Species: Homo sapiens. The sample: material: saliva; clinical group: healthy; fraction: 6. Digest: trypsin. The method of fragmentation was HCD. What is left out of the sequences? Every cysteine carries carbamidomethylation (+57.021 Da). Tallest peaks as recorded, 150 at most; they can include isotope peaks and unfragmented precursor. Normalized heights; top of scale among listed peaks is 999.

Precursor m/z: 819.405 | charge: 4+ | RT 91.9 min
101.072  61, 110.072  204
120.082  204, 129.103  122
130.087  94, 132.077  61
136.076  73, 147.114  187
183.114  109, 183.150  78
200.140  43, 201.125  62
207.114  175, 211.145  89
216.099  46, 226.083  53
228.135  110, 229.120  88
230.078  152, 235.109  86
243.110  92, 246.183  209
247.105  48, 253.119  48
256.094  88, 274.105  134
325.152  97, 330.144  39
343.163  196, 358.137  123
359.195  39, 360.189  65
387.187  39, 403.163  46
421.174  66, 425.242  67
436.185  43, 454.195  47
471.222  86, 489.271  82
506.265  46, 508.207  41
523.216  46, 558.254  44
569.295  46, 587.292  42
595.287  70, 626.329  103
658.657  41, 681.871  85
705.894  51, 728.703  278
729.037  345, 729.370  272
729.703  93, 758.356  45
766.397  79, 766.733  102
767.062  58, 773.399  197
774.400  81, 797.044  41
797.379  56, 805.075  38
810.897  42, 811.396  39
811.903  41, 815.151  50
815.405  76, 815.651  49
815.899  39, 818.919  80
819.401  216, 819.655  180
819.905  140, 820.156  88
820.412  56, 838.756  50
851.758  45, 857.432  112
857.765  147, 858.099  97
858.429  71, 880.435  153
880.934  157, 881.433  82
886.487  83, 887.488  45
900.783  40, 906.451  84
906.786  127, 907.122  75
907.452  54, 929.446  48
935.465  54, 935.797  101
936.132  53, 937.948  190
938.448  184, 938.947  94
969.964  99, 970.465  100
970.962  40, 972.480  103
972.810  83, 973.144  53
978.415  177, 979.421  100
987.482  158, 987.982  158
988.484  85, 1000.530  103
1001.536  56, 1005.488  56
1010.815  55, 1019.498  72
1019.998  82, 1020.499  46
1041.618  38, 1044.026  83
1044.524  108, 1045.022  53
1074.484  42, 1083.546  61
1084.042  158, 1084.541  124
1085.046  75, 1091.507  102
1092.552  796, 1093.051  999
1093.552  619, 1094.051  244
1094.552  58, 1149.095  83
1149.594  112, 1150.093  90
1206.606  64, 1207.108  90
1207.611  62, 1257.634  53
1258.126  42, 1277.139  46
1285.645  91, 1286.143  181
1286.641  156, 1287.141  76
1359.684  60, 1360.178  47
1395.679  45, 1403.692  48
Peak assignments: y1 +K = 147.11, y2 +V = 246.18, y4 +NE = 489.27, y5 +H = 626.33, y6 +F = 773.40, y7 +I = 886.49, y8 +N = 1000.53, y9^2 +H = 569.30, y11 +EE = 1395.68, y14^2 +HQV = 880.44, y14^3 = 587.29, y15^2 +D = 937.95, y16^2 +V = 987.48, y16^3 = 658.66, y17^2 +L = 1044.03, y18^2 +P = 1092.55, y18^3 = 728.70, y19^2 +L = 1149.10, y19^3 = 766.40, y20^2 +D = 1206.61, y22^2 +GT = 1285.65, y22^3 = 857.43, y23^3 +F = 906.45, y24^3 +S = 935.47, b2 +LN = 228.14, b3 +N(+0.98) = 343.16, b4 +Q = 471.22, b5 +S = 558.25, b9 = 978.42, b10 +L = 1091.51, b21^3 = 797.04, b24^3 +IFH = 929.45, y1-18 = 129.10, y1-17 = 130.09, y18-18^2 = 1083.55, y18-17^2 = 1084.04, y22-17^2 = 1277.14, b3-18 = 325.15, b4-17 = 454.20, b10-17 = 1074.48, a2 = 200.14, parent-17^4 = 815.15, parent^4 = 819.40, int(LP-28) = 183.15, int(DL-28) = 201.13, int(SF-28) = 207.11, int(LP) = 211.15, int(QS) = 216.10, int(DL) = 229.12, int(NN(+0.98)) = 230.08, int(SF) = 235.11, int(GTD-18) = 256.09, int(GTD) = 274.11, int(NN(+0.98)Q) = 358.14, int(GTDL) = 387.19, int(FGTD) = 421.17, int(PLVD) = 425.24, Q immonium = 101.07, H immonium = 110.07, F immonium = 120.08, y18^3 iso1 = 729.04, y18^3 iso2 = 729.37, y18^3 iso3 = 729.70, y19^3 iso1 = 766.73, y19^3 iso2 = 767.06, y6 iso1 = 774.40, b21^3 iso1 = 797.38, parent-17^4 iso1 = 815.41, parent-17^4 iso2 = 815.65, parent-17^4 iso3 = 815.90, parent^4 iso1 = 819.66, parent^4 iso2 = 819.91, parent^4 iso3 = 820.16, y22^3 iso1 = 857.77, y22^3 iso2 = 858.10, y22^3 iso3 = 858.43, y14^2 iso1 = 880.93, y14^2 iso2 = 881.43, y7 iso1 = 887.49, y23^3 iso1 = 906.79, y23^3 iso2 = 907.12, y23^3 iso3 = 907.45, y24^3 iso1 = 935.80, y24^3 iso2 = 936.13, y15^2 iso1 = 938.45, y15^2 iso2 = 938.95, b9 iso1 = 979.42, y16^2 iso1 = 987.98, y16^2 iso2 = 988.48, y8 iso1 = 1001.54, y17^2 iso1 = 1044.52, y17^2 iso2 = 1045.02, y18-17^2 iso1 = 1084.54, y18-17^2 iso2 = 1085.05, y18^2 iso1 = 1093.05, y18^2 iso2 = 1093.55, y18^2 iso3 = 1094.05, y19^2 iso1 = 1149.59, y19^2 iso2 = 1150.09, y20^2 iso1 = 1207.11, y20^2 iso2 = 1207.61, y22^2 iso1 = 1286.14, y22^2 iso2 = 1286.64, y22^2 iso3 = 1287.14
Candidate: LNN(+0.98)QSFGTDLPLVDHQVEEHNIFHNEVK
Conf.: 0.70
Also possible: LN(+0.98)NQSFGTDLPLVDHQVEEHNIFHNEVK, 0.15; LNNQ(+0.98)SFGTDLPLVDHQVEEHNIFHNEVK, 0.10
Same sequence; the site is what is uncertain.
Protein's organism: Homo sapiens
Observed mass: 3273.591 Da